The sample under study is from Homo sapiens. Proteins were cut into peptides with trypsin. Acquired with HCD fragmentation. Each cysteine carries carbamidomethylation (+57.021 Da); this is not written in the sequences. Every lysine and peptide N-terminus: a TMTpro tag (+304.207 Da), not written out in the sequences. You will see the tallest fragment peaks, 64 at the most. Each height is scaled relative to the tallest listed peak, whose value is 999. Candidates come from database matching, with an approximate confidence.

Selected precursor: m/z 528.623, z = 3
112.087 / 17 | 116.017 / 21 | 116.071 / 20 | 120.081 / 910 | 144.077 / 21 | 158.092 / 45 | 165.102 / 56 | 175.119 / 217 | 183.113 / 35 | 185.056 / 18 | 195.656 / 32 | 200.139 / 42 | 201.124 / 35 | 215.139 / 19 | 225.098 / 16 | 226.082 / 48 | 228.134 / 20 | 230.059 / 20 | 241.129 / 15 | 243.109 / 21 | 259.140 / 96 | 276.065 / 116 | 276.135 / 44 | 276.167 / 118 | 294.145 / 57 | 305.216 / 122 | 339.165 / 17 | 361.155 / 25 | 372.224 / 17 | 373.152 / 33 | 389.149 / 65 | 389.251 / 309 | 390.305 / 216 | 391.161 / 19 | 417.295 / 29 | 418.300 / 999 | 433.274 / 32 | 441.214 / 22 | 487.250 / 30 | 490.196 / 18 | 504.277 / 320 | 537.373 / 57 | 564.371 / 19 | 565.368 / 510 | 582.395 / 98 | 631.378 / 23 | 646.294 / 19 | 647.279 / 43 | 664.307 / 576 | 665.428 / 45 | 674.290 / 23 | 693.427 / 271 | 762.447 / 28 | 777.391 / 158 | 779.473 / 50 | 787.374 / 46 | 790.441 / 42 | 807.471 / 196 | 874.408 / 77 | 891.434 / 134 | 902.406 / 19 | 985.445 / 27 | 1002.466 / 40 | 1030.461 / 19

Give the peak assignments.
175.12 = y1 +R; 276.17 = y2 +T; 389.25 = y3 +I; 504.28 = y4 +D; 664.31 = y5 +C; 777.39 = y6 +L; 891.43 = y7 +N; 418.30 = b1 +I; 565.37 = b2 +F; 693.43 = b3 +Q; 807.47 = b4 +N; 158.09 = y1-NH3; 259.14 = y2-NH3; 372.22 = y3-NH3; 487.25 = y4-NH3; 646.29 = y5-H2O; 647.28 = y5-NH3; 874.41 = y7-NH3; 1002.47 = y8-NH3; 790.44 = b4-NH3; 390.31 = a1; 537.37 = a2; 665.43 = a3; 779.47 = a4; 200.14 = internal NL-CO; 215.14 = internal IT; 228.13 = internal NL; 243.11 = internal QN; 276.07 = internal CD; 276.14 = internal FQ; 389.15 = internal LCD; 490.20 = internal CDIT; 112.09 = Imm-R-NH3; 120.08 = Imm-F; 305.22 = cleaved tag

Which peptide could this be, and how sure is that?
IFQNLCDITR
Posterior probability: 0.99
Alternative assignments: n/a

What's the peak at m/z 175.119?
m/z 175.119: y1, the last residue (R), charge 1+.

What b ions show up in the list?
b1, b2, b3 and b4.

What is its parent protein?
Fanconi anemia group I protein (FANCI, Q9NVI1), residues 870 to 879.